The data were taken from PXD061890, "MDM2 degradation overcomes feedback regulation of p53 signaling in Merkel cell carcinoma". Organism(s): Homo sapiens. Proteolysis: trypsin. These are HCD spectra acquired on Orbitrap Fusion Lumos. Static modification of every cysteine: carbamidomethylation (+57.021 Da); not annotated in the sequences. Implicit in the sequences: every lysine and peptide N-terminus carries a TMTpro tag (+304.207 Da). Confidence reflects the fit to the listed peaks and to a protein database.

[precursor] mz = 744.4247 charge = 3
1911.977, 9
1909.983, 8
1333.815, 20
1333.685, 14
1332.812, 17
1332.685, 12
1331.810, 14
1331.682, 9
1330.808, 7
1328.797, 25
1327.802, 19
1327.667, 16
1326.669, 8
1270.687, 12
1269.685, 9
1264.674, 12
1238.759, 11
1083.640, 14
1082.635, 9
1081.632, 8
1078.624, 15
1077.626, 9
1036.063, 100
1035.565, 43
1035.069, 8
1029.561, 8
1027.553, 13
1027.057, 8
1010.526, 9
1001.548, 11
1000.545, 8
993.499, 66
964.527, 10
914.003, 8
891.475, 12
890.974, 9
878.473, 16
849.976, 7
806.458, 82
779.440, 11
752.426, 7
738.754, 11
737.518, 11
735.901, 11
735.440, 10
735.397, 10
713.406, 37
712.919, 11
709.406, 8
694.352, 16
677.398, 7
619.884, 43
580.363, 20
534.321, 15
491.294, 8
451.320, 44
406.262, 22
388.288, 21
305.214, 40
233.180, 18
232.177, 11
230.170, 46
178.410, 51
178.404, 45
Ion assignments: 451.320 (y1 +K); 580.363 (y2 +E); 709.406 (y3 +E); 806.458 (y4 +P); 1238.759 (y5 +K); 619.884 (y5^2); 677.398 (y6^2 +D); 712.919 (y7^2 +A); 406.262 (b1 +T); 534.321 (b2 +Q); 694.352 (b3 +C); 878.473 (b5 +IA); 993.499 (b6 +D); 713.406 (b7^2 +K); 890.974 (b10^2 +PEE); 738.754 (precursor-NH3^3); 305.214 (whole tag); 891.475 (b10^2 13C)
Leading candidate: TQCIADKPEEK
Estimated confidence: almost certain, 99%
Chemical formula: C78[13C]21H166N18[15N]6O30S
Calculated monoisotopic mass: 2230.2449 Da
Error: +3.3 ppm
Matched intensity: 38%
Cleavages seen: 10 of 10
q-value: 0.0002
From protein: Latent-transforming growth factor beta-binding protein 3 (LTBP3, Q9NS15)
Residues: 392-402
Organism: Homo sapiens
Observed mass: 2230.252 Da
Order taken from the database: none